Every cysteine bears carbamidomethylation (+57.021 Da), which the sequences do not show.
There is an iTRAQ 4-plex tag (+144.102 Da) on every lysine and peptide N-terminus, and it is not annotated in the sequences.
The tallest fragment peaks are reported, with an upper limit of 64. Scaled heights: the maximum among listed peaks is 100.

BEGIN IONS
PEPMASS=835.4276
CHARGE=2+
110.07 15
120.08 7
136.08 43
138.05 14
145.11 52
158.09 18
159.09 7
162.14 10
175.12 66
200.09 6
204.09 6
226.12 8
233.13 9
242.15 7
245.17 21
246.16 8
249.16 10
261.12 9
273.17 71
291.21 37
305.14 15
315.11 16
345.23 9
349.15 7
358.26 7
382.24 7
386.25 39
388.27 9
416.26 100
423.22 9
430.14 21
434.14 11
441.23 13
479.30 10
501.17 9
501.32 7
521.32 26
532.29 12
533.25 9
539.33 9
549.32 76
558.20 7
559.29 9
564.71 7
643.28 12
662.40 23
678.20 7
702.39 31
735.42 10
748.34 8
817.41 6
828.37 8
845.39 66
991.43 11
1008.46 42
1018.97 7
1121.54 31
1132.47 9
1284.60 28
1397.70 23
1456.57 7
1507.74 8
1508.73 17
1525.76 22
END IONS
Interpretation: QLYIYPGCDAGIR
How sure: confident
Mods: only the fixed ones
Molecular formula: C72[13C]3H116N19[15N]O21S
Monoisotopic mass: 1668.8416 Da
Error: -0.5 ppm
Explained intensity: 68%
Bond coverage: 9 of 12
Protein match: Neurobeachin (Nbea, Q9EPN1)
Residues: 2886-2898
Taxon: Mus musculus
Neutral mass: 1668.841 Da
Order taken from the database: G7-D9, G11-I12
Annotated peaks: {"136.08": "imm(Y)", "145.11": "whole tag", "158.09": "y1-17", "175.12": "y1", "233.13": "int(YP-28)", "242.15": "int(AGI)", "245.17": "a1", "261.12": "int(YP)", "273.17": "b1", "315.11": "int(PGC)", "345.23": "y3", "358.26": "a2", "386.25": "b2", "416.26": "y4", "430.14": "int(PGCD)", "501.17": "int(PGCDA)", "521.32": "a3", "532.29": "b3-17", "549.32": "b3", "662.40": "b4", "748.34": "y7", "828.37": "y8-17", "845.39": "y8", "991.43": "y9-17", "1008.46": "y9", "1121.54": "y10", "1284.60": "y11", "1397.70": "y12"}

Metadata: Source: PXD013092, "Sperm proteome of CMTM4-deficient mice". Source organism: Mus musculus. Sample details: material: sperm; itraq mix: Cmtm4 knockout and wild type. Protease: trypsin. Data acquired on Q Exactive.